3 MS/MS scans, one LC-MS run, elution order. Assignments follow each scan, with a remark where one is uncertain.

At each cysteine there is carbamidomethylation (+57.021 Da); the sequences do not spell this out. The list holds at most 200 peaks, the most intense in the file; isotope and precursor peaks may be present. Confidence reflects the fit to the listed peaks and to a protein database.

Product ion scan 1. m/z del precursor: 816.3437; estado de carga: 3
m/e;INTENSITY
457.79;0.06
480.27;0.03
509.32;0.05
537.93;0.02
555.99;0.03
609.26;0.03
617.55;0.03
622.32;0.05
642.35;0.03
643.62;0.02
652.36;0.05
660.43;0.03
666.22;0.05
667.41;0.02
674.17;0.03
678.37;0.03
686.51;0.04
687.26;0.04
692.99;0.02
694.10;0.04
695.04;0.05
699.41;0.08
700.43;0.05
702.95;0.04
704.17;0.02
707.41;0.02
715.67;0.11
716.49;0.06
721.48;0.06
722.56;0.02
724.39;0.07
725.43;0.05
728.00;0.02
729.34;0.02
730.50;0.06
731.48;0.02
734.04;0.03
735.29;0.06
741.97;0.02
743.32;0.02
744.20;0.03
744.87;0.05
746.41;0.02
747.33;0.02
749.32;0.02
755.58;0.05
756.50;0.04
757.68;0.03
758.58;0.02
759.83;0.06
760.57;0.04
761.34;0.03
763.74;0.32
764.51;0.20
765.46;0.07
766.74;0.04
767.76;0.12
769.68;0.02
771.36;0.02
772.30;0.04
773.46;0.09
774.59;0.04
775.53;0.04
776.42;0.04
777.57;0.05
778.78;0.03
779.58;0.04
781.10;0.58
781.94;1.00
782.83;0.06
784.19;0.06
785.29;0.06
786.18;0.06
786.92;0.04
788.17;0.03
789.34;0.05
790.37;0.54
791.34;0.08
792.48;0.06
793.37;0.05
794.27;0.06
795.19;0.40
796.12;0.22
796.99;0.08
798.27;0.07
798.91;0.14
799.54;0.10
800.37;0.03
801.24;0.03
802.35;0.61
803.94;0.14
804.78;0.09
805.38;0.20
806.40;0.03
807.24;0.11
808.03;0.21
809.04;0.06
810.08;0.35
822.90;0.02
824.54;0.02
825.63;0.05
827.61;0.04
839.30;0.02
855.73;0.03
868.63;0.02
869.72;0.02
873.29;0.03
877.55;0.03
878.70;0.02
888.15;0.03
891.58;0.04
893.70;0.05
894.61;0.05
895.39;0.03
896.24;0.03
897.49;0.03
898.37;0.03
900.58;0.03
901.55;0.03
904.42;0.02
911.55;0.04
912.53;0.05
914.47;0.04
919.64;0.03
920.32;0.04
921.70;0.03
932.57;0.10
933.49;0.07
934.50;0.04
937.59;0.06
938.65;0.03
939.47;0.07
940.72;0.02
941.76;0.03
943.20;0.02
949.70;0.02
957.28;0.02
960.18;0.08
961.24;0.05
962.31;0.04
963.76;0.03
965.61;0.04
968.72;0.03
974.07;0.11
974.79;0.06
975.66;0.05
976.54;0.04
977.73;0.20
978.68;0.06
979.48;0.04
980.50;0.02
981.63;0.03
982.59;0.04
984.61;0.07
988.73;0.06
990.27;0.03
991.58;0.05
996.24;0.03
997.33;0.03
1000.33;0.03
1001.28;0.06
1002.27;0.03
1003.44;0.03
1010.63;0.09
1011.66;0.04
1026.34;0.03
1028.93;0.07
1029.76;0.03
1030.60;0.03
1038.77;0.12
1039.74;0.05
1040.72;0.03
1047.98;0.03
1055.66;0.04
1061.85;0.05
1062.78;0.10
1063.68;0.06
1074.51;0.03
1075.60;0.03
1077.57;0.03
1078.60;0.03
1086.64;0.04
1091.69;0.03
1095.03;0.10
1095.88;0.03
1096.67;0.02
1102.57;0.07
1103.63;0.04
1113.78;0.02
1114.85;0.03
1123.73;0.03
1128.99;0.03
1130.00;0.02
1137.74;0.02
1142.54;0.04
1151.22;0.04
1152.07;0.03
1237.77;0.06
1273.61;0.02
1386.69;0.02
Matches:
1. [Carbamyl]-SQLECHSDQNMHQAEEWFK	likely
Labelled peaks:
- 480.27: y3
- 609.26: y4
- 781.94: y12²⁺
- 798.27: b6
- 974.07: y15²⁺
- 1038.77: y16²⁺
- 1074.51: y8
- 1095.03: y17²⁺

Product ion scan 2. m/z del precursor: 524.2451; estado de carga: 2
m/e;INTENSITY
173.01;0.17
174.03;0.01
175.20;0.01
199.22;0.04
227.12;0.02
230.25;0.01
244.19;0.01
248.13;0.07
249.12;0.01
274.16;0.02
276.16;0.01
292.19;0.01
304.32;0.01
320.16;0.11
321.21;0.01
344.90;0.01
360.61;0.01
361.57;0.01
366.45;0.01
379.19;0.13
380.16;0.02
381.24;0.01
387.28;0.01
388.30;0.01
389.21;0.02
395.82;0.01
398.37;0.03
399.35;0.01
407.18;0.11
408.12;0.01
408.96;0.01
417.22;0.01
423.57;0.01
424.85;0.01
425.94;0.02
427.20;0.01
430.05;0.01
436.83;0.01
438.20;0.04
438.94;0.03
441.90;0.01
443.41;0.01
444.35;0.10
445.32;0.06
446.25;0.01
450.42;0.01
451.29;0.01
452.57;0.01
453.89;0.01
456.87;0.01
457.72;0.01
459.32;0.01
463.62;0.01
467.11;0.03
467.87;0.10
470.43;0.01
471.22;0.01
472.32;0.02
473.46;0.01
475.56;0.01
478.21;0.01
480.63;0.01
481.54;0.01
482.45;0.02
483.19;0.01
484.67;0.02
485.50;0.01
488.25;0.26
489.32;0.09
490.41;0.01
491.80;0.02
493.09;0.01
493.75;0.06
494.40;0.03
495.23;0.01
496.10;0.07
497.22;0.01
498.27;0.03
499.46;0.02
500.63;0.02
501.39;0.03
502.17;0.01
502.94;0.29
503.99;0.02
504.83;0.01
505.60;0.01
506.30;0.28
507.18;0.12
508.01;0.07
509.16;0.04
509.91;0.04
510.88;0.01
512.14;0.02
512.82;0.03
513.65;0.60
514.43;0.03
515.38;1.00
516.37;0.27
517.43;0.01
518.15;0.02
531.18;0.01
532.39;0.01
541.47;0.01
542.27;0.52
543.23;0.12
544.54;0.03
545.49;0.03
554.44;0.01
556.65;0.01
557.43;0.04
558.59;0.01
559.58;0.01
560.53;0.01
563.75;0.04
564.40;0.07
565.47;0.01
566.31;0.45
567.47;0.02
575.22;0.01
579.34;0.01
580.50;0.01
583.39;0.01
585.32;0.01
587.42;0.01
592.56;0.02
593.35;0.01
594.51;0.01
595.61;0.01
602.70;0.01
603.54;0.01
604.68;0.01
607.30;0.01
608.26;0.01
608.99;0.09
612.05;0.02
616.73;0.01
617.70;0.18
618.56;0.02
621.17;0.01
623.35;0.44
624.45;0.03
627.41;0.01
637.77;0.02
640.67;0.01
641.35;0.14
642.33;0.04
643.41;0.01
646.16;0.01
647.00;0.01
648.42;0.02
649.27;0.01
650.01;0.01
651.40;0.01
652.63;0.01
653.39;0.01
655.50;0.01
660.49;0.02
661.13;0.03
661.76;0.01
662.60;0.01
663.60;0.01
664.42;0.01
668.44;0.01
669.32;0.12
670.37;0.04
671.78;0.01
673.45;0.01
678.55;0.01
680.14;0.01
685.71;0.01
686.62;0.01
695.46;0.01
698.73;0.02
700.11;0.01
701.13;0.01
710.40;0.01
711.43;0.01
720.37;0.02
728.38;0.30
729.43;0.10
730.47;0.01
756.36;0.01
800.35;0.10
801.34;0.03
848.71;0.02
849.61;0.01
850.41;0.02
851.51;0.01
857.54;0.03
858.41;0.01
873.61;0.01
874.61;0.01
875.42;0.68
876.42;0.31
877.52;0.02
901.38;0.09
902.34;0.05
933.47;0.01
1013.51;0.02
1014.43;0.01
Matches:
1. [Carbamyl]-EFSVYMTK	probable
Mods: carbamylation on the N-terminus; Elemental formula: C47H70N10O15S; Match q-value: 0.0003; Species: Mus musculus
Labelled peaks:
- 173.01: b1
- 248.13: y2
- 320.16: b2
- 379.19: y3 or a3
- 389.21: b3-H2O
- 407.18: b3
- 408.12: b3 isotope
- 438.20: y7²⁺
- 488.25: b4-H2O
- 489.32: b4-H2O isotope
- 506.30: b4
- 507.18: b4 isotope
- 515.38: precursor-H2O²⁺
- 542.27: y4
- 543.23: y4 isotope
- 641.35: y5
- 642.33: y5 isotope
- 669.32: b5
- 670.37: b5 isotope
- 728.38: y6
- 729.43: y6 isotope
- 800.35: b6
- 801.34: b6 isotope
- 857.54: y7-H2O
- 858.41: y7-H2O isotope
- 875.42: y7
- 876.42: y7 isotope
- 901.38: b7
- 902.34: b7 isotope

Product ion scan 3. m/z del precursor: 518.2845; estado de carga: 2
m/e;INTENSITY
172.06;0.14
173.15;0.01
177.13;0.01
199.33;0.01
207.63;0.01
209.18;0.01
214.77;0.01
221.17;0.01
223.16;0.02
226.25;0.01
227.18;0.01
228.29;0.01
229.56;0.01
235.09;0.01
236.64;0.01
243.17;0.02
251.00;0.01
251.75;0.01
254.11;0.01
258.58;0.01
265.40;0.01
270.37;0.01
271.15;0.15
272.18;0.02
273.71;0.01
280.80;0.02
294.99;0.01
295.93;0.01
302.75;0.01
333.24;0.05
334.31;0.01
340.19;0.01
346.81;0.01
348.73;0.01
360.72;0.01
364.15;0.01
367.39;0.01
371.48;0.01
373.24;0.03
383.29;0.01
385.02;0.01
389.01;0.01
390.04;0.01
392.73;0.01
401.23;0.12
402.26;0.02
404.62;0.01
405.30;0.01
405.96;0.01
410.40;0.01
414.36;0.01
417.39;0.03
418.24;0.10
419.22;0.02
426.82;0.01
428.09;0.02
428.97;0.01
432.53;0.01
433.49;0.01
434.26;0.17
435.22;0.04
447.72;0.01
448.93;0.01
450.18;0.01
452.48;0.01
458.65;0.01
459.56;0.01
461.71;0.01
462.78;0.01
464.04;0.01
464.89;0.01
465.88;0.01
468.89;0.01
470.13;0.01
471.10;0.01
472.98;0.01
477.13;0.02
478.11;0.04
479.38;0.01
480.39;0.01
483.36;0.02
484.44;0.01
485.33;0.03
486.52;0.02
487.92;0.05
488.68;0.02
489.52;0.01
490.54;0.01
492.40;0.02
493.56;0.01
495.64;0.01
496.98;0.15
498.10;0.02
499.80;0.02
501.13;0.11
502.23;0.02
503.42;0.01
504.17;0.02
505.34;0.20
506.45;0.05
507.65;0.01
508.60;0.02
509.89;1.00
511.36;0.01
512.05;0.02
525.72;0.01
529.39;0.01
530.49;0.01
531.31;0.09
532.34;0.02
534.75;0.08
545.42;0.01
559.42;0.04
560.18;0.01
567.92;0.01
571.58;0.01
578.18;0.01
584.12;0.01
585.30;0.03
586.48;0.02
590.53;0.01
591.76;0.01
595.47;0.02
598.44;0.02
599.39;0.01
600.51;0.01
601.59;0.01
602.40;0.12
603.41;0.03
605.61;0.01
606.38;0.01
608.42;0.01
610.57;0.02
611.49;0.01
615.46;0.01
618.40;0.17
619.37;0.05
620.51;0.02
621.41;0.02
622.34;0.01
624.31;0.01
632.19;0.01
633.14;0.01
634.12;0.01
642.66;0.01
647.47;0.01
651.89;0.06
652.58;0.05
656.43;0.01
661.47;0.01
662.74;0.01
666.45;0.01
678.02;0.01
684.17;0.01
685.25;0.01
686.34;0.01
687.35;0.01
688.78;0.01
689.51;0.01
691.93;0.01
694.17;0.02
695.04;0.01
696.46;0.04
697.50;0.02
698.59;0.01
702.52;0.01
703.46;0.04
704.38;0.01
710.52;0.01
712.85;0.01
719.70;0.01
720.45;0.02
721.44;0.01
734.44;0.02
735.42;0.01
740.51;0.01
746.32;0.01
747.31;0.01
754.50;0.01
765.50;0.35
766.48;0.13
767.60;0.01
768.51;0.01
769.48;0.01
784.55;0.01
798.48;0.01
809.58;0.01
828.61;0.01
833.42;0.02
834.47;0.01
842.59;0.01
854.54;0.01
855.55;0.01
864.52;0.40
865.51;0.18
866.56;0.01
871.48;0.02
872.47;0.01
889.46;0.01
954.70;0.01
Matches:
1. [Carbamyl]-QVFLATWK	probable
Mods: carbamylation on the N-terminus; Elemental formula: C50H74N12O12; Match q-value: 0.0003; Species: Mus musculus
Labelled peaks:
- 172.06: b1
- 271.15: b2
- 333.24: y2
- 401.23: b3-NH3
- 402.26: b3-NH3 isotope
- 418.24: b3
- 419.22: b3 isotope
- 434.26: y3
- 435.22: y3 isotope
- 505.34: y4
- 506.45: y4 isotope
- 531.31: b4
- 532.34: b4 isotope
- 585.30: b5-NH3
- 602.40: b5
- 603.41: b5 isotope
- 618.40: y5
- 619.37: y5 isotope
- 703.46: b6
- 704.38: b6 isotope
- 765.50: y6
- 766.48: y6 isotope
- 864.52: y7
- 865.51: y7 isotope
- 871.48: b7-H2O
- 872.47: b7-H2O isotope

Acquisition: Species sampled: Mus musculus. Hippocampus total protein extracted, in-solution digested with trypsin/LysC; nanoLC C18 gradient 3–40% acetonitrile over 50 min, Orbitrap Fusion, data-dependent top-40 CID/HCD; MaxQuant label-free quantification. Cleaved with trypsin. The mass spectrometer used was Orbitrap Fusion ETD, with CID as the fragmentation method. The fragment scans are low resolution (about ±0.5 m/z).